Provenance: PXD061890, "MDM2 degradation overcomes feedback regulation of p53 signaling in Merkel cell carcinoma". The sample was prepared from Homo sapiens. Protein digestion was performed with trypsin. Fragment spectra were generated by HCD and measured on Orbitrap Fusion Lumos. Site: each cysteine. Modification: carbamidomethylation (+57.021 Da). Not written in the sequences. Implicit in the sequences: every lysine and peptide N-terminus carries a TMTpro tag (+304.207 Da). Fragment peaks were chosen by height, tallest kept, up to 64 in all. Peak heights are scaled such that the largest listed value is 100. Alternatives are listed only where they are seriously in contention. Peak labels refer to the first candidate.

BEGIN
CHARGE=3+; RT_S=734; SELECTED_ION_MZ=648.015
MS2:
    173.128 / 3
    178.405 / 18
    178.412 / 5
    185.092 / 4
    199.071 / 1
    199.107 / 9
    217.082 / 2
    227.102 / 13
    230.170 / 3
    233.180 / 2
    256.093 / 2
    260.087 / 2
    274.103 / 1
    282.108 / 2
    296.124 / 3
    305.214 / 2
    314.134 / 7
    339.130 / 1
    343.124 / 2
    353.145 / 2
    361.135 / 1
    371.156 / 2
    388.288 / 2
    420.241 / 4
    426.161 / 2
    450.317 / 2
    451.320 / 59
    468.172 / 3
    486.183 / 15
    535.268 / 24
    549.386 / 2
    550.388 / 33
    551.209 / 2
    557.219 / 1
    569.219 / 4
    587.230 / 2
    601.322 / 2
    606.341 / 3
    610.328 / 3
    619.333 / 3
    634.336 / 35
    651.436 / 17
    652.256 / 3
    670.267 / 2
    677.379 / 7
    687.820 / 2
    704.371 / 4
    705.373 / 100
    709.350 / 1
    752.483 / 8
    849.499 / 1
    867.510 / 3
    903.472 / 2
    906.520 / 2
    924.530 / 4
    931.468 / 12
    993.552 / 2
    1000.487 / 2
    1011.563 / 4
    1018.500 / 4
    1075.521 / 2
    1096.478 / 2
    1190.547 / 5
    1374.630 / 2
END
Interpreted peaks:
451.320: y1
550.388: y2
651.436: y3
752.483: y4
867.510: y5
924.530: y6
1011.563: y7
619.333: y9^2
420.241: b1
535.268: b2
634.336: b3
705.373: b4
931.468: b6
1018.500: b7
1075.521: b8
1190.547: b9
849.499: y5-H2O
906.520: y6-H2O
993.552: y7-H2O
610.328: y9-H2O^2
1000.487: b7-H2O
1374.630: b11-H2O
606.341: a3
677.379: a4
903.472: a6
199.071: internal ES-H2O
199.107: internal PE-CO
217.082: internal ES
227.102: internal PE
256.093: internal ESG-H2O
260.087: internal SGD
274.103: internal ESG
296.124: internal PES-H2O
314.134: internal PES
361.135: internal SGDT
371.156: internal PESG
486.183: internal PESGD
587.230: internal PESGDT
305.214: tag ion
Interpretation: DDVAPESGDTTVK (0.99)
Modified residues: only the fixed ones
Chemical formula: C70[13C]14H138N16[15N]4O31
Calculated mass: 1941.0188 Da
Share of listed intensity explained: 84%
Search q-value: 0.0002
Organism: Homo sapiens
Observed mass: 1941.023 Da
Residues whose order the peaks leave open: P5-E6